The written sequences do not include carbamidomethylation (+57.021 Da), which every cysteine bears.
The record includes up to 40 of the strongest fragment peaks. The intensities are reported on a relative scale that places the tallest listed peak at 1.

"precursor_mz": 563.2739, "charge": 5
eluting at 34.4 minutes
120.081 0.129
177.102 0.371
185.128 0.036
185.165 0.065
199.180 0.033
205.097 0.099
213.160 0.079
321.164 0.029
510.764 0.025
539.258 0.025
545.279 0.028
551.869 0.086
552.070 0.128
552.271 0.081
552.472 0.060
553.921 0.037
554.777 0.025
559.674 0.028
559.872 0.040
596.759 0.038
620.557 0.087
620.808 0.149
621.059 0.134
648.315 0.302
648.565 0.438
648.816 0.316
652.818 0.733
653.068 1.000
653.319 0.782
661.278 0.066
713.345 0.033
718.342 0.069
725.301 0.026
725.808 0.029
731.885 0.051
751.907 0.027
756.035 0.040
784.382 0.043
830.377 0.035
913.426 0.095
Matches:
#1 GFENVIHDKLPLQESEEEEREER, 90%
PTMs: none | Molecular formula: C119H186N34O45 | Mass error: +0.7 ppm | Explained intensity: 23% | Measured neutral mass: 2811.333 Da
Fragment ions: 120.081 imm F, 177.102 a2, 205.097 b2, 551.869 y22(5+), 552.070 y22(5+) isotope, 552.271 y22(5+) 2nd isotope, 552.472 y22(5+) 3rd isotope, 553.921 y13(3+), 559.674 precursor-18(5+), 559.872 precursor-17(5+), 596.759 y9(2+), 661.278 y10(2+), 718.342 y5, 725.301 y11(2+), 725.808 y11(2+) isotope, 756.035 y18(3+), 830.377 y13(2+)

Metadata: The sample: run type: standard. Fragmentation method: HCD. Material: synthetic peptides.